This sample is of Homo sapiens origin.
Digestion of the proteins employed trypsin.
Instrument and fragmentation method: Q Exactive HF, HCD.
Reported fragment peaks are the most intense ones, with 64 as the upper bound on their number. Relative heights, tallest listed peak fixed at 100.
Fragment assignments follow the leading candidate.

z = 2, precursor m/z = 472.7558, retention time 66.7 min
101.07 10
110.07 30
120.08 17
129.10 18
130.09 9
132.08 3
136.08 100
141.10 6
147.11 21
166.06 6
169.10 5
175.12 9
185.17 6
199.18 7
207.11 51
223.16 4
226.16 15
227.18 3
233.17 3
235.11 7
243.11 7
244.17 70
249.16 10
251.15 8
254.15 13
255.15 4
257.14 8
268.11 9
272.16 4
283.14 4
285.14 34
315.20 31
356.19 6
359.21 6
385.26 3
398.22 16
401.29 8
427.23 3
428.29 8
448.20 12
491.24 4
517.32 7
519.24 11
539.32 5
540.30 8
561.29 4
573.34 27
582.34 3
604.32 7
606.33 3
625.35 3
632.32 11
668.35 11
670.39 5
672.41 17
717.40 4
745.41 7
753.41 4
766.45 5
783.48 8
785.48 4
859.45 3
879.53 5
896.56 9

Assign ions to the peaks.
- y1, 175.12
- y4, 540.30
- y5, 668.35
- a2, 249.16
- imm Q, 101.07
- imm F, 120.08
- imm Y, 136.08

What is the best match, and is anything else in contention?
YLQFAFR
Confidence: 90%
Looks chimeric with: AYFHLLNQIAPK, 3+, precursor 472.27. Ions: y1 147.11, b2 235.11, y2 244.17, y3 315.20, y4 428.29, b4 519.24, b6 745.41, y7 783.48, b7 859.45, y8 896.56